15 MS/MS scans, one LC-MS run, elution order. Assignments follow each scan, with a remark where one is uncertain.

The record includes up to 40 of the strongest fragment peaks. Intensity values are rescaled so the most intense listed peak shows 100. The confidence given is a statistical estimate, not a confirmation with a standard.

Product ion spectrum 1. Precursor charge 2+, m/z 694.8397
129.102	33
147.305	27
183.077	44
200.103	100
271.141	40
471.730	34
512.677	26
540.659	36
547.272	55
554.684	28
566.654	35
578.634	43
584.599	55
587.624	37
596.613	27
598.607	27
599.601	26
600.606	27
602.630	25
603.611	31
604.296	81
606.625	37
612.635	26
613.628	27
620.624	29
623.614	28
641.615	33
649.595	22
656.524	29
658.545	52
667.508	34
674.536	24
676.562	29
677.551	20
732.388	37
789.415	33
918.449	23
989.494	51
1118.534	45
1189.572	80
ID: AQAEAE[Carbamidomethyl]GKPSESK
Assignment confidence: 0.30
Lower-ranked matches: AQAEAEGKPSE[Carbamidomethyl]SK (prob. 0.25); AQAEAEGK[Carbamidomethyl]PSESK (prob. 0.15)
Fragment annotation (top candidate):
y1-H2O 129.102
b2-NH3 183.077
b2 200.103
b3 271.141
y5 547.272
y7 732.388
y8 918.449
y9 989.494
y10 1118.534
y11 1189.572

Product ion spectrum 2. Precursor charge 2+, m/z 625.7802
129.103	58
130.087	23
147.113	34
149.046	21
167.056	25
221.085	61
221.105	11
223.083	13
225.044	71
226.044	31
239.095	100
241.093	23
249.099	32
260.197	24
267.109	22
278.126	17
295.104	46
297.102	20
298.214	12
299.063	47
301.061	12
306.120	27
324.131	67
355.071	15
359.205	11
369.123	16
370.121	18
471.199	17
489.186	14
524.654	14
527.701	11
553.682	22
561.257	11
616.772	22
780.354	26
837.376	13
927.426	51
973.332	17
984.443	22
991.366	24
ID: EH[Carbamidomethyl]FSSC[Carbamidomethyl]GEIK
Assignment confidence: 0.40
Fragment annotation:
y1-H2O 129.103
y1-NH3 130.087
y1 147.113
y2 260.197
b2-H2O 306.120
b2 324.131
b3 471.199
y9^2 561.257
precursor-H2O^2 616.772
y7 780.354
y8 927.426
b8 991.366

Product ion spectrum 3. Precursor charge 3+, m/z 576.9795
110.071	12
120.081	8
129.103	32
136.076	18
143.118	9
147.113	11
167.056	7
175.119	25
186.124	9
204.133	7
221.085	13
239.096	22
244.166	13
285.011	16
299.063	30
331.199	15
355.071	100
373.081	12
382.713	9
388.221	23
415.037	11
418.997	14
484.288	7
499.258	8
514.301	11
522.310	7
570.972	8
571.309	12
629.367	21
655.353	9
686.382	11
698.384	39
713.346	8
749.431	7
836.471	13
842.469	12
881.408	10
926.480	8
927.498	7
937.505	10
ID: IRVN[Deamidated]GGGHTSQVYAIR
Assignment confidence: 0.85
Chemical formula: C74H121N25O23 | Calculated mass: 1727.9067 Da | Bond coverage: 7 of 15 | Residues the ladder does not order: I1-N4, Q11-V12, Y13-I15
Fragment annotation:
Imm-H 110.071
Imm-Y 136.076
y1 175.119
b4 484.288
y4 522.310
precursor-H2O^3 570.972
precursor-H2O^3 13C 571.309
b7 655.353
y6 749.431
y7 836.471
y8 937.505

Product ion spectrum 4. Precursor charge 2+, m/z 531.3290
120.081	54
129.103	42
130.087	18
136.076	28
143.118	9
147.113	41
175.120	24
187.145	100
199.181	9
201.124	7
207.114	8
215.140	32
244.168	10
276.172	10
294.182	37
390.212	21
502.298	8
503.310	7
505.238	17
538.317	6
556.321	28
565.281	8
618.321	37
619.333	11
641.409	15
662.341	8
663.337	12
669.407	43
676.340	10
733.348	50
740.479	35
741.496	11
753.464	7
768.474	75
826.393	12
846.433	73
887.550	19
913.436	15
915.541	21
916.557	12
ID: [Carbamidomethyl]-RLQTIVFK
Assignment confidence: 0.60
Fragment annotation:
Imm-F 120.081
y1-H2O 129.103
y1-NH3 130.087
y1 147.113
y2-H2O 276.172
y2 294.182
b4-H2O 538.317
b4 556.321
a5 641.409
b5 669.407
a6 740.479
b6 768.474
a7 887.550
b7 915.541

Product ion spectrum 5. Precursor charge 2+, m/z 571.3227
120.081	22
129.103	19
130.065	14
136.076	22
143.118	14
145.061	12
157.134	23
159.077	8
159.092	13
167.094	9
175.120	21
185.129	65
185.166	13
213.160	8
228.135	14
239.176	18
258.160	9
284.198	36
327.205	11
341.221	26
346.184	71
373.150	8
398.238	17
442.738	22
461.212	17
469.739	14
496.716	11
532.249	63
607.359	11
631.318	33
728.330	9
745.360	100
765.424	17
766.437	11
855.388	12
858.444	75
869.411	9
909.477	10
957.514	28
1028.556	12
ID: none found

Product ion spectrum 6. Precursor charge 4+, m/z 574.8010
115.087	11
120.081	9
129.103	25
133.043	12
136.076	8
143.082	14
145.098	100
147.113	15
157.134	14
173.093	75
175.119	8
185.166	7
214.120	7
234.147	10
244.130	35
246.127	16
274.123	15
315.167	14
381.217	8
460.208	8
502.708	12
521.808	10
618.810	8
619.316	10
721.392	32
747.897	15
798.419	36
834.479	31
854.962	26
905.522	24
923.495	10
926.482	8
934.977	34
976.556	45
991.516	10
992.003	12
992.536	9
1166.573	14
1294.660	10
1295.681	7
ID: TAAALC[Carbamidomethyl]LTTVKNED[Carbamidomethyl]KLEFSK
Assignment confidence: 0.15
Lower-ranked matches: TAAALC[Carbamidomethyl]LTTVKNEDKLE[Carbamidomethyl]FSK (prob. 0.10); TAAALC[Carbamidomethyl]LTTVKNEDK[Carbamidomethyl]LEFSK (prob. 0.10)
Fragment annotation (top candidate):
internal AA-CO 115.087
Imm-F 120.081
y1-H2O 129.103
Imm-C(cam) 133.043
internal AA 143.082
a2 145.098
y1 147.113
b2 173.093
internal AAA 214.120
y2 234.147
b3 244.130
internal LC[Carbamidomethyl]-CO 246.127
internal LC[Carbamidomethyl] 274.123
b4 315.167
y3 381.217
y12^2 747.897
y13^2 798.419
y14^2 854.962
y7 923.495
y15^2 934.977
y16^2 991.516
y9 1166.573
y10 1294.660

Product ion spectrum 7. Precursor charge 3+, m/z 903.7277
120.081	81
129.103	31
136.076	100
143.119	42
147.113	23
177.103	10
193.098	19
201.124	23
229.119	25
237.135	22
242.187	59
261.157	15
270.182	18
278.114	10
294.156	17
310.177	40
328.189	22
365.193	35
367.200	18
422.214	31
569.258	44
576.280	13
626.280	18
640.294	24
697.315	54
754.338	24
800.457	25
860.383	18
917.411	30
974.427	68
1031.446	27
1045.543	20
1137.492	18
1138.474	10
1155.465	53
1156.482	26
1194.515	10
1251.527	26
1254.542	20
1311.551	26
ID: VHQPNYED[Carbamidomethyl]DVGFGGYGGYGAGSDYK
Assignment confidence: 0.20
Lower-ranked matches: VHQPNYEDD[Carbamidomethyl]VGFGGYGGYGAGSDYK (prob. 0.20); VHQPNYE[Carbamidomethyl]DDVGFGGYGGYGAGSDYK (prob. 0.15); VH[Carbamidomethyl]QPNYEDDVGFGGYGGYGAGSDYK (prob. 0.10)
Fragment annotation (top candidate):
Imm-F 120.081
y1-H2O 129.103
Imm-Y 136.076
y1 147.113
b2 237.135
internal NY 278.114
y2 310.177
b3 365.193
y5 569.258
b5 576.280
y6 640.294
y7 697.315
y8 860.383
y9 917.411
y10 974.427
y11 1137.492
b9 1155.465
y12 1194.515
y13 1251.527
b10 1254.542
b11 1311.551

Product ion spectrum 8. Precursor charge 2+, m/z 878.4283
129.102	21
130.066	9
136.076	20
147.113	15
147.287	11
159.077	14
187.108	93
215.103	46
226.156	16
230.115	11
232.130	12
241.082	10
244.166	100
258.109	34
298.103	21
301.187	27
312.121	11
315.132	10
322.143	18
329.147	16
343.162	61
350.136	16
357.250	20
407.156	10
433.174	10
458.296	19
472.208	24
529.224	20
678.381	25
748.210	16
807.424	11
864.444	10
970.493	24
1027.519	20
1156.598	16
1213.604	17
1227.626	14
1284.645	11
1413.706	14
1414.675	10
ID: DVQE[Carbamidomethyl]ASVYEGYTLPK
Assignment confidence: 0.65
Lower-ranked matches: DVQEASVYE[Carbamidomethyl]GYTLPK (prob. 0.10)
Fragment annotation (top candidate):
y1-H2O 129.102
Imm-Y 136.076
y1 147.113
internal AS 159.077
a2 187.108
b2 215.103
y2-H2O 226.156
internal E[Carbamidomethyl]A-CO 230.115
y2 244.166
internal E[Carbamidomethyl]A 258.109
internal QE[Carbamidomethyl] 315.132
internal GYT 322.143
b3 343.162
internal YEG 350.136
y3 357.250
y4 458.296
b4 529.224
y6 678.381
y7 807.424
y8 970.493
y10 1156.598
y11 1227.626
y12 1413.706

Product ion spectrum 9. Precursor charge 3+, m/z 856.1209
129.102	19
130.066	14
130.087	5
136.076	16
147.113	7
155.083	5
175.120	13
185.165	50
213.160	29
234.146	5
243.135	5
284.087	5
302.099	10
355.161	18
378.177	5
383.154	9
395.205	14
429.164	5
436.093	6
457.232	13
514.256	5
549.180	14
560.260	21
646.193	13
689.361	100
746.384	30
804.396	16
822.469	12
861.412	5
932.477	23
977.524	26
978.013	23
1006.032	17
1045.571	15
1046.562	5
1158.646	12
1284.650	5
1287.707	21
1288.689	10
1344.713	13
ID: VIEDVGPGVENIE[Carbamidomethyl]LIKDPTNTTR
Assignment confidence: 0.40
Lower-ranked matches: VIEDVGPGVE[Carbamidomethyl]NIELIKDPTNTTR (prob. 0.25)
Fragment annotation (top candidate):
internal GP 155.083
y1 175.120
a2 185.165
b2 213.160
internal IE 243.135
b4 457.232
y6 689.361
y7 804.396
y8 932.477
y17^2 977.524
y18^2 1006.032
y9 1045.571
y19-H2O^2 1046.562
y10 1158.646
y11 1344.713

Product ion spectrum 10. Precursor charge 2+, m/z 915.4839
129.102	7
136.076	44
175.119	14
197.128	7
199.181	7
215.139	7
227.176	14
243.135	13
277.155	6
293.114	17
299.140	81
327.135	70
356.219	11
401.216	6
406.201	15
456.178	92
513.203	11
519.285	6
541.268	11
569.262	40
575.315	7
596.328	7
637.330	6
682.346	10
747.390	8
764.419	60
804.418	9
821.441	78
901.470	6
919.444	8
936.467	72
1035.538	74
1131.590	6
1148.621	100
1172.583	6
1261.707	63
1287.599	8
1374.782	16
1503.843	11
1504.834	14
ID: YYEIILVD[Carbamidomethyl]PAHNAVR
Assignment confidence: 0.70
Fragment annotation:
Imm-Y 136.076
y1 175.119
internal II-CO 199.181
internal EI-CO 215.139
internal II 227.176
internal EI 243.135
internal YE 293.114
a2 299.140
b2 327.135
internal EII 356.219
internal YEI 406.201
b3 456.178
internal YEII 519.285
a4 541.268
b4 569.262
y5 596.328
b5 682.346
y7-NH3 747.390
y7 764.419
y8-NH3 919.444
y8 936.467
y9 1035.538
y10-NH3 1131.590
y10 1148.621
y11 1261.707
y12 1374.782
y13 1503.843
y13 13C 1504.834

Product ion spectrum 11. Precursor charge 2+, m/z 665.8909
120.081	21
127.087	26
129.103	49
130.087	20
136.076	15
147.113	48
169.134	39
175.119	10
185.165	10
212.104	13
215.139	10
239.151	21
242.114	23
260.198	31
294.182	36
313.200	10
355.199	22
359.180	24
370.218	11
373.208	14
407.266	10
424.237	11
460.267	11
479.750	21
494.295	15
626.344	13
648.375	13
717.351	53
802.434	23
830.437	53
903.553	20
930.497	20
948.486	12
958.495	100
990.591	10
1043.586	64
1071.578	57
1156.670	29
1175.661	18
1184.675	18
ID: [Carbamidomethyl]-VRFPC[Carbamidomethyl]IQIIK
Assignment confidence: 0.60
Fragment annotation:
Imm-F 120.081
a1 129.103
y1-NH3 130.087
y1 147.113
y2 260.198
b2 313.200
b5^2 359.180
b3 460.267
b7^2 479.750
b5 717.351
b6 830.437
a7 930.497
b7 958.495
a8 1043.586
b8 1071.578
a9 1156.670
b9 1184.675

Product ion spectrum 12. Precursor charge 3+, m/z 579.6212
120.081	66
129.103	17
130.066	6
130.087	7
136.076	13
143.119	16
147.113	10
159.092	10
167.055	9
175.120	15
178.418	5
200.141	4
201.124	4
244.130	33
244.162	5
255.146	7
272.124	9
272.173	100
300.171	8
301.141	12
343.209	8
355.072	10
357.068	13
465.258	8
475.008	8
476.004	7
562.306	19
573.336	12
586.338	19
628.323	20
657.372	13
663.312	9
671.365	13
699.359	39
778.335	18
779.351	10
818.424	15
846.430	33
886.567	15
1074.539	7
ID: [Carbamidomethyl]-RPPGYAFLDFEDPR
Assignment confidence: 0.65
Fragment annotation:
Imm-F 120.081
Imm-Y 136.076
y1 175.120
y2-NH3 255.146
y2 272.173
b4 465.258
b5 628.323
y5 663.312
a6 671.365
b6 699.359
y6 778.335
b7 846.430
b9 1074.539

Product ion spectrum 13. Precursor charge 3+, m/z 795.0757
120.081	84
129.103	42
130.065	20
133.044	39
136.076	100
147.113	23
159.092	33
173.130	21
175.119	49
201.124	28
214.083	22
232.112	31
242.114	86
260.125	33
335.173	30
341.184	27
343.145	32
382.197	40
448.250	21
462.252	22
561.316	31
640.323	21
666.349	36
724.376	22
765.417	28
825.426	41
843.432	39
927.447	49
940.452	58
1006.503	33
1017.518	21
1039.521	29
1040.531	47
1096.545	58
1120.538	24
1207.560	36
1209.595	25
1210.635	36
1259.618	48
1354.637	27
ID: SATVPGPTIEAVYGVDTYVTWR with an M+1 precursor
Assignment confidence: 0.90
Chemical formula: C109H164N26O34 | Calculated mass: 2381.1903 Da | Bond coverage: 10 of 21 | Residues the ladder does not order: S1-T3, V4-V12, T20-W21
Fragment annotation:
Imm-Y 136.076
Imm-W 159.092
internal TV-CO 173.130
y1 175.119
internal TV 201.124
b3-H2O 242.114
b3 260.125
b4-H2O 341.184
y3 462.252
y4 561.316
y5 724.376
y6 825.426
y7 940.452
y8 1039.521
y8 13C 1040.531
y9 1096.545
y10 1259.618

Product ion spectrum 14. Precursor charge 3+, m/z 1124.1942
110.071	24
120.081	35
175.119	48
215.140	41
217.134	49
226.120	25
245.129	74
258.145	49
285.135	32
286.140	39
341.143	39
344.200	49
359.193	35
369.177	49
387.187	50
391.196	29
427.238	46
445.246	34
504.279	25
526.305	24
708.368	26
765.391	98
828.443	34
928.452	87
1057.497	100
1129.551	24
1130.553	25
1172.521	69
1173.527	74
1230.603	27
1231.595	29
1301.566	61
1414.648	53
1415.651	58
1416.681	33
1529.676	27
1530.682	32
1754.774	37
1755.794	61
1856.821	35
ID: N[Deamidated]GITPFVTVFHWDTPQDLEDEYGGFLSER
Assignment confidence: 0.99
Chemical formula: C154H216N36O50 | Calculated mass: 3369.5466 Da | Bond coverage: 14 of 28 | Residues the ladder does not order: N1-I3, P5-T14, P15-Q16, G24-F25, S27-E28
Fragment annotation:
Imm-H 110.071
Imm-F 120.081
y1 175.119
internal IT 215.140
internal PF-CO 217.134
internal PQ 226.120
internal PF 245.129
a3 258.145
internal FH 285.135
b3 286.140
internal PFV 344.200
a4 359.193
b4-H2O 369.177
b4 387.187
y3 391.196
internal TPFV 445.246
y4 504.279
y6 708.368
y7 765.391
y8 928.452
y9 1057.497
y10 1172.521
y10 13C 1173.527
y11 1301.566
y12 1414.648
y12 13C 1415.651
y13 1529.676
y13 13C 1530.682
y15 1754.774

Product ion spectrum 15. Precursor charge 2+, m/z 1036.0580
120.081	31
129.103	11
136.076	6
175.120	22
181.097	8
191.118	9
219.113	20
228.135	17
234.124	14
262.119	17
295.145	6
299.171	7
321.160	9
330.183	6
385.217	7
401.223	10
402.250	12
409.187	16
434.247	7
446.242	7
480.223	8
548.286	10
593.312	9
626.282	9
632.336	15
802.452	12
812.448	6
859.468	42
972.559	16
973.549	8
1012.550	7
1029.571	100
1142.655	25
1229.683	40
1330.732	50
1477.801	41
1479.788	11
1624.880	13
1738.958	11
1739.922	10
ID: FAINFFTSIGLGGITENLR with an M+1 precursor
Assignment confidence: 0.99
Chemical formula: C96H148N24O27 | Calculated mass: 2069.0946 Da | Bond coverage: 13 of 18 | Residues the ladder does not order: F1-A2, I3-N4, G13-I14, T15-E16, N17-L18
Fragment annotation:
Imm-F 120.081
y1 175.120
a2 191.118
b2 219.113
internal IN 228.135
internal NF-CO 234.124
internal NF 262.119
internal FF 295.145
internal AIN 299.171
y3-NH3 385.217
y3 402.250
internal NFF 409.187
b4 446.242
b5 593.312
y5 632.336
y7 802.452
y8 859.468
y9 972.559
y10-NH3 1012.550
y10 1029.571
y11 1142.655
y12 1229.683
y13 1330.732
y14 1477.801
y15 1624.880

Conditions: Sampled organism(s): Arabidopsis thaliana. Recorded for this sample: strain: Col-0; extract: anti-FLAG immunoprecipitation of pupylated proteins. Peptides were produced with trypsin as the protease. The fragmentation method was HCD, and the measurements were made on Orbitrap Fusion Lumos.